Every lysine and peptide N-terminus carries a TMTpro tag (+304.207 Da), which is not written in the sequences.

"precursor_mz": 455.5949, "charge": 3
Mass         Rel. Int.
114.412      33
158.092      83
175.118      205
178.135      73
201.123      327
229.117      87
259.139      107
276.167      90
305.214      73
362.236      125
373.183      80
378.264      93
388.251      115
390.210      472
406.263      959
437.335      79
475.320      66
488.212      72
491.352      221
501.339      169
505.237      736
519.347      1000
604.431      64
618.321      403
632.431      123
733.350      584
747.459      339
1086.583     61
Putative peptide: TLLDIDNTR
Estimated confidence: confident
Other contenders: none found
PTMs: only the fixed ones; Monoisotopic mass: 1363.7632 Da; Bonds covered: 8 of 8; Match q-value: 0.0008; Protein: Keratin, type I cytoskeletal 9 (KRT9, P35527); Protein positions: 225-233; Taxon: Homo sapiens; Order taken from the database: none
Ions assigned:
y1-NH3: 158.092
y1: 175.118
internal-LD-CO: 201.123
internal-LD: 229.117
y2-NH3: 259.139
y2: 276.167
whole tag: 305.214
y3-NH3: 373.183
a1: 378.264
y3: 390.210
b1: 406.263
y4-NH3: 488.212
a2: 491.352
b2-H2O: 501.339
y4: 505.237
b2: 519.347
a3: 604.431
y5: 618.321
b3: 632.431
y6: 733.350
b4: 747.459

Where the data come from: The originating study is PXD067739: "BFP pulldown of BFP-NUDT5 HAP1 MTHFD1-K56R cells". Sample organism: Homo sapiens. Digestion was done with trypsin. Precursors were fragmented using HCD; instrument: Orbitrap Fusion Lumos.